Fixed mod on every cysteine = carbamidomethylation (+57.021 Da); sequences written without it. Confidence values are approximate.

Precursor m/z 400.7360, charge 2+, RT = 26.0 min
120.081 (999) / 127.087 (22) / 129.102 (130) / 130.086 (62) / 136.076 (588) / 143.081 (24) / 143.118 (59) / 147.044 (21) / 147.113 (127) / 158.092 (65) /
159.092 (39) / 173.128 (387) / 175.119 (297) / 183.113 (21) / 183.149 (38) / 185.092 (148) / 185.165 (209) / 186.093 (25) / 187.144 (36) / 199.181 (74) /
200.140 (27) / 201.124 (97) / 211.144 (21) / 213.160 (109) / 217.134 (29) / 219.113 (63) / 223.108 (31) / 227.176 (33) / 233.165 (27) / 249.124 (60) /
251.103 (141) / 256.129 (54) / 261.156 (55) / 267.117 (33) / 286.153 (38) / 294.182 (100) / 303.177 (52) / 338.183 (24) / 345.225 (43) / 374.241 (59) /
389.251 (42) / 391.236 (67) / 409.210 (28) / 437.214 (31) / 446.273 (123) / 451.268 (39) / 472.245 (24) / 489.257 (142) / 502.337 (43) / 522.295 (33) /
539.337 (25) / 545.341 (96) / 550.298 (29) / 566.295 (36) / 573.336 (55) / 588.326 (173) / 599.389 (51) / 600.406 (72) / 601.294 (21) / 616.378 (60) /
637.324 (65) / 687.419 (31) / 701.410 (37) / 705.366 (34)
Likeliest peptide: [Acetyl]-AAAVTGLR
Confidence: confident
Mass error: +2.8 ppm; Bonds covered: 6 of 7; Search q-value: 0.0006; Measured neutral mass: 799.457 Da
Marked peaks: y1 (175.119), b2 (185.092), y4 (446.273), y5 (545.341), y1-NH3 (158.092), y6 (616.378), b3 (256.129), y3 (345.225), y7 (687.419)

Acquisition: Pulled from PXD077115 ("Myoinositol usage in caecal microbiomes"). This sample is of Gallus gallus origin. Recorded for this sample: material: enrichment culture cell pellet from caecal digesta; treatment: 13C-labelled myo-inositol, 1 mM; dose: 1 mM; time: 8 hour incubation; medium: anaerobic minimal medium, 39 °C. The peptides result from digestion with trypsin. Instrument: Q Exactive HF; fragmentation: HCD.